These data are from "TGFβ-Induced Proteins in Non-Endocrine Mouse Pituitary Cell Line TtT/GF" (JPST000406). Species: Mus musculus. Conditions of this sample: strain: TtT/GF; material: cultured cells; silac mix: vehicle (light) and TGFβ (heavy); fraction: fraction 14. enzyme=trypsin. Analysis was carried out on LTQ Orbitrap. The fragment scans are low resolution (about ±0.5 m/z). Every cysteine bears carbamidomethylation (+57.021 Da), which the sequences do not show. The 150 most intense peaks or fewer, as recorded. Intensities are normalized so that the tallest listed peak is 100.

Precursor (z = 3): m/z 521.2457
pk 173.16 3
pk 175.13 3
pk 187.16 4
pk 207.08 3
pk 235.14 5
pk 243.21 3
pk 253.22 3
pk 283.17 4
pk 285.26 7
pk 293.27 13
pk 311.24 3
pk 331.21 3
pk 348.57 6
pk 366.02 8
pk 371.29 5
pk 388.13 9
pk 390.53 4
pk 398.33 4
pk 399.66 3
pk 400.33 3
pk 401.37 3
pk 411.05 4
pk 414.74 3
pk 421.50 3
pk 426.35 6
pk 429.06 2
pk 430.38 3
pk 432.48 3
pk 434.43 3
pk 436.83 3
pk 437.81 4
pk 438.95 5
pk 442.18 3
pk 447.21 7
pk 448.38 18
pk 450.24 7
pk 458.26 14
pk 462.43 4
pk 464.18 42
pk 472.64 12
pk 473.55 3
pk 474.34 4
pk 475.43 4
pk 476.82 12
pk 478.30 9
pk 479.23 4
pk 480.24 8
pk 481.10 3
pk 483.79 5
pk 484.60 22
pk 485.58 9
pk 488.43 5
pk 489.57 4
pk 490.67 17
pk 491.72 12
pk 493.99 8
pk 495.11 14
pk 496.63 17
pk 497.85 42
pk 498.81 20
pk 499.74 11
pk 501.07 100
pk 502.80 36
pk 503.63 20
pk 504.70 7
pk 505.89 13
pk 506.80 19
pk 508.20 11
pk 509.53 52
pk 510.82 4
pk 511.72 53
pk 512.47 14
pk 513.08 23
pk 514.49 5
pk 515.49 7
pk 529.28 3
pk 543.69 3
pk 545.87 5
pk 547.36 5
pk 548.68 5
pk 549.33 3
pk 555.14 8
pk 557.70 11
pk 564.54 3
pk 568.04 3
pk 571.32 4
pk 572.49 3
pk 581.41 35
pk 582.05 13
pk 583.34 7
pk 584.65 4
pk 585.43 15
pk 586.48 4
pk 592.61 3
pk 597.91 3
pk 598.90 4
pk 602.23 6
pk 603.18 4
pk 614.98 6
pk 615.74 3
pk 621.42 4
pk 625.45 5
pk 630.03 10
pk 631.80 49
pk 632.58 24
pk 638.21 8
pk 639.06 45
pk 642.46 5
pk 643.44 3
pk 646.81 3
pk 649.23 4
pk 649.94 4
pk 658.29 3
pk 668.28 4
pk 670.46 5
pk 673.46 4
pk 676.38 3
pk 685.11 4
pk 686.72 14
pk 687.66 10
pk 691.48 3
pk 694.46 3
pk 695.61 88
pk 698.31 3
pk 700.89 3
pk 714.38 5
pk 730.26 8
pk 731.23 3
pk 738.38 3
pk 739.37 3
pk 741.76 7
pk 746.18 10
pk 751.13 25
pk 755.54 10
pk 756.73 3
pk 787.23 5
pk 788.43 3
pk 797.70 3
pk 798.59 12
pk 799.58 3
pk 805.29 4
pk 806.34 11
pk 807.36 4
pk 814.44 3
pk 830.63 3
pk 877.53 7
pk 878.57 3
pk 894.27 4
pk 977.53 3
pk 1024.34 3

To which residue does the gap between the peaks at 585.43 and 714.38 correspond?
Gap 128.95: glutamate (E), residue mass 129.04.

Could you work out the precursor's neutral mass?
First m/z − 1.00728, then × 3: 1560.715 Da.

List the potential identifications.
ATLDHFYEHCIR (99%)

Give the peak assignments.
175.13: y1
448.38: y3
585.43: y4
714.38: y5
513.08: y7++
581.41: y8++
388.13: y8+++
639.06: y9++
695.61: y10++
464.18: y10+++
746.18: y11++
497.85: y11+++
173.16: b2
977.53: b8
557.70: b9++
293.27: y4++ or y6+++
586.48: y4 M+1